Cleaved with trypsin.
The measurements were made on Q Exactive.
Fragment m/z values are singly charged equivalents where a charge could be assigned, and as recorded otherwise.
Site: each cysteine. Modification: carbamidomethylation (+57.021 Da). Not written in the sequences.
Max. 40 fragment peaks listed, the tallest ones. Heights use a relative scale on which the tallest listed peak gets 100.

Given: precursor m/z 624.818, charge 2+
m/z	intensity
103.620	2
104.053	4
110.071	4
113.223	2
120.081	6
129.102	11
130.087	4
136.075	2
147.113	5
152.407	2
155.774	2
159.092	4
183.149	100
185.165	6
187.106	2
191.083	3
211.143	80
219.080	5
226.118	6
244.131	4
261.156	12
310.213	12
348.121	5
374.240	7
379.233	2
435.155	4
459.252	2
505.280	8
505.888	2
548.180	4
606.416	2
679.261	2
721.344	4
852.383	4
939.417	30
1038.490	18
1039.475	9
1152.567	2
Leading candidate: PLVSMTDMLNK
Assignment confidence: near certain, 99%
Elemental formula: C53H93N13O17S2 | Explained intensity: 85% | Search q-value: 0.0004 | Order taken from the database: P1-L2, T6-D7
Annotated peaks: 183.149 -> a2; 211.143 -> b2; 939.417 -> y8; 1038.490 -> y9; 261.156 -> y2; 310.213 -> b3; 129.102 -> y1-H2O; 505.280 -> y4; 374.240 -> y3; 147.113 -> y1; 348.121 -> internal MTD; 219.080 -> internal SM; 435.155 -> internal SMTD; 244.131 -> y2-NH3; 104.053 -> imm. M; 721.344 -> y6; 852.383 -> y7; 130.087 -> y1-NH3; 191.083 -> internal SM-CO; 187.106 -> internal VS; 379.233 -> b4-H2O